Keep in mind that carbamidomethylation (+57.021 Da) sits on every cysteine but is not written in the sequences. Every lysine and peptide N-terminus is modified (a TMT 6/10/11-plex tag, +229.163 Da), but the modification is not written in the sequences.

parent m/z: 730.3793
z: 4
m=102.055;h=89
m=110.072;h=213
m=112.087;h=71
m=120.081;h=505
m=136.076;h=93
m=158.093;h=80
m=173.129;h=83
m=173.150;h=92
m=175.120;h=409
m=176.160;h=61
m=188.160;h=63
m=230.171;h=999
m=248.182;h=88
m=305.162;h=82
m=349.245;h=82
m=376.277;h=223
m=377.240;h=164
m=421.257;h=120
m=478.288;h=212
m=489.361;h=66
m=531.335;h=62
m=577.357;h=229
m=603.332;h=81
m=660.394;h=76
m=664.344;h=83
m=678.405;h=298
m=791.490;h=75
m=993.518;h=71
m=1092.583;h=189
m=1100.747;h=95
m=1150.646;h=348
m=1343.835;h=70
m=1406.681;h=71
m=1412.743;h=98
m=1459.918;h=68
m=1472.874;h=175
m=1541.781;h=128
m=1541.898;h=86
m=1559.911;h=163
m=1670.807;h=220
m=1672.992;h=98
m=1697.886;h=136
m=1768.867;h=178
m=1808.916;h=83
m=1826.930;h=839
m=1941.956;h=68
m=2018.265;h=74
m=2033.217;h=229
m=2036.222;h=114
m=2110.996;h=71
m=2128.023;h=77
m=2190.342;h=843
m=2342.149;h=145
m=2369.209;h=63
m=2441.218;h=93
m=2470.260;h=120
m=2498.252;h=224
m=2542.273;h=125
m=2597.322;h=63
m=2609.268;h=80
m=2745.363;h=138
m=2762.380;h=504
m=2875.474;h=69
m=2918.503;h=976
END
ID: FTVTIGEDEREFDKENEVFR
ID confidence: 99%
Protein match: Zinc finger CCCH domain-containing protein 18 (ZC3H18, Q86VM9) | Protein's organism: Homo sapiens | Observed mass: 2917.488 Da | Residues whose order the peaks leave open: G6-E7, F12-D13, K14-E15
Assignments:
102.055 → E immonium
112.087 → R-NH3 immonium
120.081 → F immonium
158.093 → y1-NH3+
175.120 → y1+
230.171 → whole tag
305.162 → y2-NH3+
349.245 → a1+
377.240 → b1+
421.257 → y3+
478.288 → b2+
577.357 → b3+
660.394 → b4-H2O+
664.344 → y5+
678.405 → b4+
791.490 → b5+
1092.583 → b8+
1150.646 → y7+
1412.743 → y9+
1541.781 → y10+
1697.886 → y11+
1768.867 → b13+
1808.916 → y12-H2O+
1826.930 → y12+
1941.956 → y13+
2110.996 → y15-NH3+
2128.023 → y15+
2342.149 → y17+
2369.209 → b16+
2441.218 → y18+
2470.260 → a17+
2498.252 → b17+
2542.273 → y19+
2597.322 → b18+
2918.503 → prec+

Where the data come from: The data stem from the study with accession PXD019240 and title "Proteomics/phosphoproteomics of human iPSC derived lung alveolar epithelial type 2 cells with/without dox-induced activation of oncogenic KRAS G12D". Organism: Homo sapiens. Sample conditions: strain: iPSC line with NKX2-1 GFP and SFTPC tdTomato reporters; material: iPSC-derived alveolar epithelial type 2 cells; genotype: doxycycline-inducible KRAS G12D in AAVS1; extract: whole proteome; tmt mix: doxycycline vs vehicle. The proteins were cleaved with trypsin. Data acquired on Q Exactive HF-X. The peak lists were processed by MaxQuant, which moves fragments of known charge to their 1+ m/z.